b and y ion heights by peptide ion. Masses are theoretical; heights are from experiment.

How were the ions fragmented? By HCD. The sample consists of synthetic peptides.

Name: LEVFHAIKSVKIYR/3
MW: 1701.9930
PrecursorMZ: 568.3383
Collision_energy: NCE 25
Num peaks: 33
175.119 29 y1+
243.134 714 b2+
290.184 34 y4++
338.182 26 y2+
339.719 22 y5++
342.202 156 b3+
383.235 139 y6++
447.282 57 y7++
451.266 94 y3+
469.777 23 b8++
489.271 19 b4+
503.824 53 y8++
513.293 37 b9++
539.343 203 y9++
562.827 55 b10++
579.361 155 y4+
607.872 528 y10++
626.330 48 b5+
626.874 57 b11++
678.430 33 y5+
681.406 598 y11++
683.416 21 b12++
697.367 42 b6+
730.940 999 y12++
764.948 11 b13++
765.462 91 y6+
795.462 309 y13++
810.451 51 b7+
893.557 33 y7+
938.546 22 b8+
1006.641 24 y8+
1077.678 23 y9+
1124.646 5 b10+

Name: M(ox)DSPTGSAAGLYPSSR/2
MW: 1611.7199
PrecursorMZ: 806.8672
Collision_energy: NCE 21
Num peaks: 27
175.119 26 y1+
262.151 22 y2+
263.070 290 b2+
349.183 26 y3+
350.102 292 b3+
446.236 999 y4+
548.202 80 b5+
605.224 38 b6+
609.299 656 y5+
632.320 381 y13++
675.836 254 y14++
692.256 46 b7+
722.383 64 y6+
763.293 88 b8+
779.405 331 y7+
834.330 152 b9+
850.442 231 y8+
891.351 26 b10+
921.479 147 y9+
1004.435 321 b11+
1008.511 84 y10+
1065.532 152 y11+
1166.580 48 y12+
1167.499 495 b12+
1263.633 467 y13+
1350.665 55 y14+
1465.692 10 y15+

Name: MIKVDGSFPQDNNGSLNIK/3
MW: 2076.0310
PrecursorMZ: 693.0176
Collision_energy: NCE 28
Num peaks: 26
147.113 138 y1+
244.166 33 y4++
245.132 44 b2+
260.197 53 y2+
373.227 34 b3+
374.240 65 y3+
472.295 39 b4+
487.324 47 y4+
488.252 41 b9++
551.778 31 y10++
574.356 35 y5+
587.322 48 b5+
600.304 999 y11++
631.377 179 y6+
673.839 46 y12++
717.355 30 y13++
731.376 145 b7+
745.420 120 y7+
859.463 173 y8+
878.444 360 b8+
916.961 81 y17++
974.490 272 y9+
975.497 113 b9+
1102.549 92 y10+
1103.555 65 b10+
1199.601 138 y11+

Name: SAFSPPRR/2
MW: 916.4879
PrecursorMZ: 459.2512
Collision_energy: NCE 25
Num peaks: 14
159.076 293 b2+
175.119 639 y1+
263.166 596 y4++
306.145 430 b3+
306.682 466 y5++
380.217 999 y6++
393.177 251 b4+
415.735 234 y7++
428.273 145 y3+
490.230 24 b5+
525.326 757 y4+
612.358 415 y5+
743.383 456 b7+
759.426 145 y6+

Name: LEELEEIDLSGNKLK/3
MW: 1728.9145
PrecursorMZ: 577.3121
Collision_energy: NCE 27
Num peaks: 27
147.113 38 y1+
243.134 433 b2+
260.197 19 y2+
280.182 4 y5++
323.698 23 y6++
372.177 150 b3+
380.240 49 y7++
388.292 7 y3+
437.753 41 y8++
485.261 30 b4+
494.295 30 y9++
502.335 8 y4+
558.817 69 y10++
559.356 75 y5+
623.338 193 y11++
646.388 172 y6+
679.880 281 y12++
743.346 64 b6+
744.401 999 y13++
759.472 81 y7+
808.923 493 y14++
874.499 175 y8+
971.457 41 b8+
987.583 66 y9+
1116.626 48 y10+
1245.668 31 y11+
1470.732 5 b13+

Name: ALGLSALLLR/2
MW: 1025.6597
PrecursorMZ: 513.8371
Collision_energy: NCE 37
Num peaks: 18
175.119 272 y1+
185.128 563 b2+
242.150 596 b3+
288.203 90 y2+
293.208 2 y5++
336.724 3 y6++
355.234 13 b4+
393.266 2 y7++
401.287 128 y3+
442.266 73 b5+
513.303 6 b6+
514.371 193 y4+
585.408 232 y5+
626.387 1 b7+
672.440 825 y6+
785.524 111 y7+
842.546 999 y8+
955.630 14 y9+

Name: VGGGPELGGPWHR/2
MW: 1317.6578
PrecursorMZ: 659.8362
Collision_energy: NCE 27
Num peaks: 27
157.097 38 b2+
175.119 231 y1+
214.119 24 b3+
271.140 72 b4+
312.178 130 y2+
368.193 12 b5+
411.722 26 y7++
497.235 81 b6+
498.257 25 y3+
524.770 516 y9++
553.281 302 y10++
572.780 35 b12++
581.791 421 y11++
595.310 131 y4+
610.302 711 y12++
652.331 262 y5+
667.341 48 b8+
709.353 999 y6+
724.362 25 b9+
822.437 297 y7+
951.480 76 y8+
1007.495 21 b11+
1048.532 136 y9+
1105.554 48 y10+
1144.553 80 b12+
1162.575 52 y11+
1219.597 53 y12+

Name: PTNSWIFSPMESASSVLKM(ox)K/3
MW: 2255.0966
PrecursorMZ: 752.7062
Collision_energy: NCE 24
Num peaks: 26
147.113 153 y1+
199.108 341 b2+
294.148 100 y2+
313.151 220 b3+
400.183 359 b4+
422.243 137 y3+
483.768 132 y9++
535.327 82 y4+
586.262 272 b5+
613.810 79 y11++
662.336 666 y12++
699.346 487 b6+
705.852 458 y13++
779.386 802 y14++
808.460 222 y7+
835.928 999 y15++
846.414 182 b7+
928.968 471 y16++
933.446 189 b8+
966.529 199 y9+
972.484 315 y17++
1029.505 605 y18++
1030.499 348 b9+
1080.029 202 y19++
1095.571 150 y10+
1323.665 133 y12+